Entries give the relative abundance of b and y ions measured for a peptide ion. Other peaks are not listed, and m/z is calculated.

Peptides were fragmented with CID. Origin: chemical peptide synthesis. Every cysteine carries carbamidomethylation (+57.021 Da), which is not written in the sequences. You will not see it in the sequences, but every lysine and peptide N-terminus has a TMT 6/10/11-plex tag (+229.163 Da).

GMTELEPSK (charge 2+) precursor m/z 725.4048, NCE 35
mz:287.19 int:4 "b1"
mz:376.28 int:13 "y1"
mz:418.23 int:7 "b2"
mz:463.31 int:3 "y2"
mz:519.28 int:5 "b3"
mz:560.36 int:100 "y3"
mz:648.32 int:28 "b4"
mz:689.40 int:13 "y4"
mz:761.41 int:19 "b5"
mz:802.49 int:22 "y5"
mz:890.45 int:82 "b6"
mz:931.53 int:7 "y6"
mz:987.50 int:2 "b7"
mz:1032.58 int:10 "y7"
mz:1074.53 int:4 "b8"
mz:1163.62 int:2 "y8"

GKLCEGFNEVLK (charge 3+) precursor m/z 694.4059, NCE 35
mz:322.73 int:2 "b2++"
mz:359.24 int:1 "y4++"
mz:376.28 int:23 "y1"
mz:379.27 int:4 "b3++"
mz:459.29 int:10 "b4++"
mz:489.36 int:44 "y2"
mz:523.81 int:27 "b5++"
mz:552.32 int:23 "b6++"
mz:588.43 int:28 "y3"
mz:625.85 int:20 "b7++"
mz:644.45 int:2 "b2"
mz:662.84 int:2 "y9++"
mz:682.87 int:23 "b8++"
mz:717.47 int:13 "y4"
mz:747.39 int:100 "b9++"
mz:757.53 int:2 "b3"
mz:796.93 int:65 "b10++"
mz:831.51 int:18 "y5"
mz:853.47 int:31 "b11++"
mz:898.01 int:2 "y11++"
mz:917.56 int:3 "b4"
mz:978.58 int:4 "y6"
mz:1035.60 int:13 "y7"
mz:1046.61 int:3 "b5"
mz:1103.63 int:2 "b6"
mz:1164.65 int:2 "y8"
mz:1250.70 int:2 "b7"
mz:1324.68 int:1 "y9"
mz:1437.76 int:1 "y10"

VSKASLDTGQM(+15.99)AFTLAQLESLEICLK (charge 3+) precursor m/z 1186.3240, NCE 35
mz:376.28 int:14 "y1"
mz:489.36 int:12 "y2"
mz:580.36 int:24 "b7++"
mz:630.88 int:2 "b8++"
mz:649.39 int:51 "y3"
mz:723.42 int:10 "b10++"
mz:762.47 int:49 "y4"
mz:773.53 int:2 "b3"
mz:796.94 int:16 "b11++"
mz:832.46 int:22 "b12++"
mz:844.57 int:2 "b4"
mz:874.00 int:20 "y13++"
mz:891.52 int:76 "y5"
mz:905.99 int:47 "b13++"
mz:931.60 int:2 "b5"
mz:947.53 int:29 "y14++"
mz:956.52 int:41 "b14++"
mz:1004.60 int:41 "y6"
mz:1013.06 int:29 "b15++"
mz:1044.68 int:6 "b6"
mz:1048.58 int:71 "b16++"
mz:1056.57 int:10 "y16++"
mz:1091.63 int:63 "y7"
mz:1112.61 int:92 "b17++"
mz:1120.60 int:4 "y17++"
mz:1159.71 int:53 "b7"
mz:1169.15 int:51 "b18++"
mz:1220.68 int:67 "y8"
mz:1233.67 int:61 "b19++"
mz:1257.15 int:4 "y20++"
mz:1260.76 int:6 "b8"
mz:1277.19 int:45 "b20++"
mz:1317.78 int:4 "b9"
mz:1333.76 int:76 "y9"
mz:1398.25 int:65 "b22++"
mz:1445.84 int:14 "b10"
mz:1454.79 int:100 "b23++"
mz:1461.82 int:33 "y10"
mz:1532.86 int:41 "y11"
mz:1534.81 int:33 "b24++"
mz:1591.35 int:33 "b25++"
mz:1592.87 int:8 "b11"
mz:1614.87 int:2 "y25++"
mz:1645.94 int:14 "y12"
mz:1663.91 int:6 "b12"
mz:1746.99 int:14 "y13"
mz:1810.98 int:6 "b13"
mz:1894.06 int:4 "y14"

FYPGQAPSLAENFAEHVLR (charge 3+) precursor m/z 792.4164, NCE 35
mz:288.20 int:7 "y2"
mz:377.24 int:7 "b1"
mz:387.27 int:5 "y3"
mz:493.26 int:11 "y8++"
mz:524.33 int:23 "y4"
mz:540.30 int:38 "b2"
mz:557.79 int:8 "y9++"
mz:593.30 int:5 "y10++"
mz:637.35 int:1 "b3"
mz:649.85 int:7 "y11++"
mz:653.37 int:19 "y5"
mz:693.36 int:3 "y12++"
mz:694.38 int:8 "b4"
mz:724.41 int:34 "y6"
mz:741.89 int:82 "y13++"
mz:777.41 int:26 "y14++"
mz:822.43 int:29 "b5"
mz:841.44 int:1 "y15++"
mz:869.95 int:4 "y16++"
mz:871.48 int:15 "y7"
mz:893.47 int:100 "b6"
mz:918.47 int:8 "y17++"
mz:985.52 int:24 "y8"
mz:994.99 int:7 "b16++"
mz:1000.01 int:7 "y18++"
mz:1044.52 int:19 "b17++"
mz:1077.56 int:9 "b8"
mz:1101.07 int:29 "b18++"
mz:1114.56 int:24 "y9"
mz:1185.60 int:25 "y10"
mz:1190.64 int:6 "b9"
mz:1261.68 int:5 "b10"
mz:1298.69 int:4 "y11"
mz:1385.72 int:2 "y12"
mz:1390.72 int:6 "b11"
mz:1482.77 int:13 "y13"
mz:1553.81 int:1 "y14"
mz:1851.91 int:1 "b15"